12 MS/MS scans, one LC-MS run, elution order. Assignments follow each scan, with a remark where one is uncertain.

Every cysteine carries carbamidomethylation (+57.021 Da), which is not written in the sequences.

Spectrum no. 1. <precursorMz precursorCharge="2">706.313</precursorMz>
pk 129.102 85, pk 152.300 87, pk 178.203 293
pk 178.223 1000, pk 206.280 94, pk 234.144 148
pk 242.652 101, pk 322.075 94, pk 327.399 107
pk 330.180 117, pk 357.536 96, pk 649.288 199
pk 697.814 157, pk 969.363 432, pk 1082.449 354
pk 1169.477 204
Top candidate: K[+114.0429]SLSDSESDDSK - 0.90
Cleavages seen: 4 of 11; Precursor neutral mass: 1410.611 Da
Matched peaks:
- y(9)+, 969.36
- y(10)+, 1082.45
- y(11)+, 1169.48
- y(2)+, 234.14
- b(2)+, 330.18
- y(1)-H2O+, 129.10

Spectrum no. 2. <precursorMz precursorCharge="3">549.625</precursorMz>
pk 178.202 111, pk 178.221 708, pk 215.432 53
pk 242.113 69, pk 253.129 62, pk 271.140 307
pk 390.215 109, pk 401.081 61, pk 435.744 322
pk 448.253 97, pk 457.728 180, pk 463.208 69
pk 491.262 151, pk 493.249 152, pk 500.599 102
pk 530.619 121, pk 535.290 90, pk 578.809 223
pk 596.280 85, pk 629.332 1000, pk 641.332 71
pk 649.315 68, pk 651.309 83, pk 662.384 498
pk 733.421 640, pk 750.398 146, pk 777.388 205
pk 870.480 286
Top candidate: FK[+114.0429]TSAQHALTSVSR - 0.99
Cleavages seen: 8 of 13; Precursor neutral mass: 1645.853 Da
Matched peaks:
- y(12)++, 629.33
- y(7)+, 733.42
- y(6)+, 662.38
- y(8)++, 435.74
- y(8)+, 870.48
- y(11)++, 578.81
- b(6)+, 777.39
- b(7)++, 457.73
- b(8)++, 493.25
- b(3)+, 491.26
- y(13)++, 750.40
- b(2)+, 390.22
- y(4)+, 448.25
- y(10)++, 535.29

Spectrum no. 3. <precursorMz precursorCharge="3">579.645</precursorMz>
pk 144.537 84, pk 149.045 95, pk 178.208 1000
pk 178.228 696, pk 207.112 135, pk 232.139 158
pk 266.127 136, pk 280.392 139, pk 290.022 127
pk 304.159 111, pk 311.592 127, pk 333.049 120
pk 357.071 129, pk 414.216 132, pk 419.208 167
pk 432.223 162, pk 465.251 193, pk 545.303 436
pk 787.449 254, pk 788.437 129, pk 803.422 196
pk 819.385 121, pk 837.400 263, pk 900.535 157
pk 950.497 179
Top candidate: GAHHYTGLLK[+114.0429]LQER - 0.90
Cleavages seen: 6 of 13; Precursor neutral mass: 1735.913 Da
Matched peaks:
- y(4)+, 545.30
- b(8)+, 837.40
- y(5)+, 787.45
- b(9)+, 950.50
- b(8)++, 419.21
- y(3)+, 432.22
- y(6)+, 900.54
- b(3)+, 266.13
- y(3)-H2O+, 414.22
- b(8)-H2O+, 819.39
- y(2)+, 304.16

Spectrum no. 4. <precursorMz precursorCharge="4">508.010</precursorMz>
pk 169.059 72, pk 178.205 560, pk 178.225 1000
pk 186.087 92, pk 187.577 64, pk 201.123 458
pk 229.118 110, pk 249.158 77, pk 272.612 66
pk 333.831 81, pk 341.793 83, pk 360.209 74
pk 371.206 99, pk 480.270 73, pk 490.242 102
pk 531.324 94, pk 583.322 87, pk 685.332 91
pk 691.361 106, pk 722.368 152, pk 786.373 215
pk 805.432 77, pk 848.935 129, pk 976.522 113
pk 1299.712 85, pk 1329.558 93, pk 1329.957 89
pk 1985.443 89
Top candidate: GQFSEVYK[+114.0429]ATCLLDRK - 0.90
Cleavages seen: 5 of 15; Precursor neutral mass: 2028.011 Da
Matched peaks:
- y(13)++, 848.94
- y(8)+, 976.52
- y(10)++, 691.36
- y(4)+, 531.32
- b(2)+, 186.09
- b(2)-NH3+, 169.06

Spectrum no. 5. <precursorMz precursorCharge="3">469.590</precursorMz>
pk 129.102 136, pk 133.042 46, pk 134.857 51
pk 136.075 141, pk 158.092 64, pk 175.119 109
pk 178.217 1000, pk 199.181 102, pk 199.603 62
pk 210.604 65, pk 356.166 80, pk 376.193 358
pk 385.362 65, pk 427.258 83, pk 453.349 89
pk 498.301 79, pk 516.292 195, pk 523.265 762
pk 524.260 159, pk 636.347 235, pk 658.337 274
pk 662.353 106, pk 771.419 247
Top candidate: K[+114.0429]AIACLLFGGSR - 0.99
Cleavages seen: 7 of 11; Precursor neutral mass: 1405.748 Da
Matched peaks:
- y(5)+, 523.27
- y(4)+, 376.19
- b(5)+, 658.34
- b(6)+, 771.42
- y(6)+, 636.35
- b(8)++, 516.29
- y(1)+, 175.12
- b(3)+, 427.26
- b(4)+, 498.30
- y(1)-NH3+, 158.09
- C(cam) immonium, 133.04

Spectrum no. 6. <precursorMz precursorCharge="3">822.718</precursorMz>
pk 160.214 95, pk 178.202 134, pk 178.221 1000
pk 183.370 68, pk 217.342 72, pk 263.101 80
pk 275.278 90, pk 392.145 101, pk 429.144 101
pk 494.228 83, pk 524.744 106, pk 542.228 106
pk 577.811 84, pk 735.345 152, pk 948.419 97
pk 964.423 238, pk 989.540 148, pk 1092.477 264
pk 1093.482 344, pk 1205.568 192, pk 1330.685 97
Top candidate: FDELK[+114.0429]MTNPAIQNDFSYYR - 0.90
Cleavages seen: 7 of 18; Precursor neutral mass: 2465.132 Da
Matched peaks:
- b(8)+, 1093.48
- y(8)+, 1092.48
- y(7)+, 964.42
- y(9)+, 1205.57
- y(5)+, 735.35
- b(3)+, 392.15
- b(2)+, 263.10

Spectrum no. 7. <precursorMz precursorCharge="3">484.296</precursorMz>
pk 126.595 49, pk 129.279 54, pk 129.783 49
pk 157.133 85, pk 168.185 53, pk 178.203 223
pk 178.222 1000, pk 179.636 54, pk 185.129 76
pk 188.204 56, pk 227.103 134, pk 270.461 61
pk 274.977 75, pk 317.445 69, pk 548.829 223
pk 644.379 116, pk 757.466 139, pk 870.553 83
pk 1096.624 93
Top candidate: LAGIPELLNK[+114.0429]LR - 0.90
Cleavages seen: 5 of 11; Precursor neutral mass: 1449.866 Da
Matched peaks:
- y(8)++, 548.83
- y(5)+, 757.47
- y(4)+, 644.38
- a(2)+, 157.13
- y(6)+, 870.55
- b(2)+, 185.13

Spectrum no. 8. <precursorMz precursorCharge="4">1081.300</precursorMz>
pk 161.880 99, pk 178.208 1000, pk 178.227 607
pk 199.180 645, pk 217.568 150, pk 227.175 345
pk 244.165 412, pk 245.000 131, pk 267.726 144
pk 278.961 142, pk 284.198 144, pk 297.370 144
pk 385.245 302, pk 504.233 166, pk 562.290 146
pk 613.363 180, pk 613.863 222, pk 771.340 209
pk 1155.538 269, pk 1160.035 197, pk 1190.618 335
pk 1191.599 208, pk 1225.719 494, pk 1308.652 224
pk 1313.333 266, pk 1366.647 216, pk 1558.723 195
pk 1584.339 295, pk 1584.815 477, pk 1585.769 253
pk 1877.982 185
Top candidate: LLGTPTEEQWPSM[+15.9949]TK[+114.0429]LPDYKPYPMYPATTSLVNVVPK - 0.50; LLGTPTEEQWPSM[+15.9949]TKLPDYK[+114.0429]PYPMYPATTSLVNVVPK - 0.05
The doubt is over which residue is modified.
Precursor neutral mass: 4321.171 Da
Matched peaks, taking the likeliest candidate:
- a(2)+, 199.18
- y(12)+, 1225.72
- y(2)+, 244.17
- b(2)+, 227.18
- y(21)++, 1190.62
- b(4)+, 385.25
- y(27)++, 1584.34
- y(33)+++, 1313.33
- y(12)++ iso1, 613.86
- y(12)++, 613.36
- b(3)+, 284.20

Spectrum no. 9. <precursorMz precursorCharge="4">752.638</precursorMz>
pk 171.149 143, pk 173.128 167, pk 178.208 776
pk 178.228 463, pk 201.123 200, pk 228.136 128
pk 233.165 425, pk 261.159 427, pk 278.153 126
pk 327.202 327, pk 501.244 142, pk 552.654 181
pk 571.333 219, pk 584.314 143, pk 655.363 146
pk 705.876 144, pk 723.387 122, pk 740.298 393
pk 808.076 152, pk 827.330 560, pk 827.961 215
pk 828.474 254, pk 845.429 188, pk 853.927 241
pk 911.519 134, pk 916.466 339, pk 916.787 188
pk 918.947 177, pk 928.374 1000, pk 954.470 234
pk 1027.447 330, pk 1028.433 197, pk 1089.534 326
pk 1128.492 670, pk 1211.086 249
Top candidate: VVQMLGSLGGQINK[+114.0429]NLLTVTSSDEMMK - 0.90
Cleavages seen: 9 of 26; Precursor neutral mass: 3006.523 Da
Matched peaks:
- y(8)+, 928.37
- y(10)+, 1128.49
- y(7)+, 827.33
- y(6)+, 740.30
- y(9)+, 1027.45
- b(3)+, 327.20
- b(8)+, 828.47
- b(5)+, 571.33
- a(2)+, 171.15
- int(INK[+114.0429]N), 584.31
- int(LGG), 228.14
- y(2)+, 278.15

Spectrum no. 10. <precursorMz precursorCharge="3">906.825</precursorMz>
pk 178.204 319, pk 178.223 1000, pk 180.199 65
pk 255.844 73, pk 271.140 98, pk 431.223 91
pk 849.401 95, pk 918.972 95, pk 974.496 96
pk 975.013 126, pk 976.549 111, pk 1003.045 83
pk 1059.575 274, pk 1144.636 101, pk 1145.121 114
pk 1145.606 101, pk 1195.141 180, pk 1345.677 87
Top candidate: SK[+114.0429]TGLGLLQDSGLCVVADKLNFIR - 0.60
Precursor neutral mass: 2717.453 Da
Matched peaks:
- y(19)++, 1059.58
- y(22)++, 1195.14
- y(8)+, 976.55
- y(21)++, 1144.64
- b(3)+, 431.22

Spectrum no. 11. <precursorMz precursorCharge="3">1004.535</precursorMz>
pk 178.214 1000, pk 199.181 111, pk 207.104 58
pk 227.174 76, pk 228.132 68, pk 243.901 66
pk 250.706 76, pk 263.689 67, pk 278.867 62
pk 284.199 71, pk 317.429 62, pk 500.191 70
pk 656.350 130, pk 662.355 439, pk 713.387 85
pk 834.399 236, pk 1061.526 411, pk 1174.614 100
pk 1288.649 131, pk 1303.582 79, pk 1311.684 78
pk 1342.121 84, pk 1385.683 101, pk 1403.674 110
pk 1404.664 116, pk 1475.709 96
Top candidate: LIGVANQK[+114.0429]MIELLADNINLGDPSSMLK - 0.90
Cleavages seen: 9 of 26; Precursor neutral mass: 3010.583 Da
Matched peaks:
- y(6)+, 662.36
- y(10)+, 1061.53
- y(8)+, 834.40
- y(12)+, 1288.65
- b(11)++, 656.35
- a(2)+, 199.18
- y(13)+, 1403.67
- y(13)-H2O+, 1385.68
- y(11)+, 1174.61
- b(11)+, 1311.68
- b(2)+, 227.17
- b(3)+, 284.20
- int(NI), 228.13

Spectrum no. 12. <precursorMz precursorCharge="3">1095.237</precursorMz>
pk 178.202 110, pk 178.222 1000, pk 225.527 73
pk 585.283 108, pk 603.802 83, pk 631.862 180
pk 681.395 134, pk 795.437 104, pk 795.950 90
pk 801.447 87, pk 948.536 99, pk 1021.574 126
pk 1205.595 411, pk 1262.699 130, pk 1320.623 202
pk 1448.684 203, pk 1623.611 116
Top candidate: K[+114.0429]LWHQLTLQVLDFVQDPCFAQGDGLIK - 0.90
Cleavages seen: 8 of 26; Precursor neutral mass: 3282.689 Da
Matched peaks:
- y(11)+, 1205.60
- y(13)+, 1448.68
- y(12)+, 1320.62
- b(9)++, 631.86
- b(10)++, 681.40
- b(9)+, 1262.70
- b(7)+, 1021.57
- b(12)++, 795.44
- y(8)+, 801.45

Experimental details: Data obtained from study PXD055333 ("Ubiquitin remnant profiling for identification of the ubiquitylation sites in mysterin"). The material is from Homo sapiens. Conditions of this sample: strain: HEK293T; material: cells; genotype: mysterin RING finger mutant (H4014N) overexpression; extract: K-ε-GG ubiquitin remnant peptide enrichment. Proteolysis was carried out with trypsin. Instrument and fragmentation method: Orbitrap Fusion Lumos, HCD.